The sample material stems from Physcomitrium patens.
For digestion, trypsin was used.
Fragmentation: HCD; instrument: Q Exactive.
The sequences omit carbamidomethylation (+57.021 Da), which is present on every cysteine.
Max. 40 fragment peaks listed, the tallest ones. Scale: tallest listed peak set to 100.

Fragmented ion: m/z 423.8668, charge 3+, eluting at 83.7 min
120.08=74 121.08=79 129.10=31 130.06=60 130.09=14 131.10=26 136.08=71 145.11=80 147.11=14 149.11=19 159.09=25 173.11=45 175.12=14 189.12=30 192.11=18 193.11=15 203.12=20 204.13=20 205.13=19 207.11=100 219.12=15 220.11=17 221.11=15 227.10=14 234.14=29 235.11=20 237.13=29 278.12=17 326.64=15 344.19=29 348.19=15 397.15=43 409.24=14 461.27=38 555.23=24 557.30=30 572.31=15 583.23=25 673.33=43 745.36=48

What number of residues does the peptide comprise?
11 amino acid residues.

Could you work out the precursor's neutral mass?
1268.579 Da, where the mass equals 3 times (m/z − 1.00728).

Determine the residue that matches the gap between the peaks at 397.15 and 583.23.
A residue mass of 186.08, that of tryptophan (W), matches the observed gap of 186.08.

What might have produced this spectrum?
DSHGWPELNSK (confidence 99%)

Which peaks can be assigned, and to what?
mz,ion
129.10,y1-18
130.09,y1-17
147.11,y1
159.09,immonium W
234.14,y2
344.19,y6^2
348.19,y3
397.15,b4
461.27,y4
555.23,a5
572.31,y5-18
583.23,b5

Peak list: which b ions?
b4 and b5.

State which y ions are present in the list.
y1, y2, y3, y4 and y6.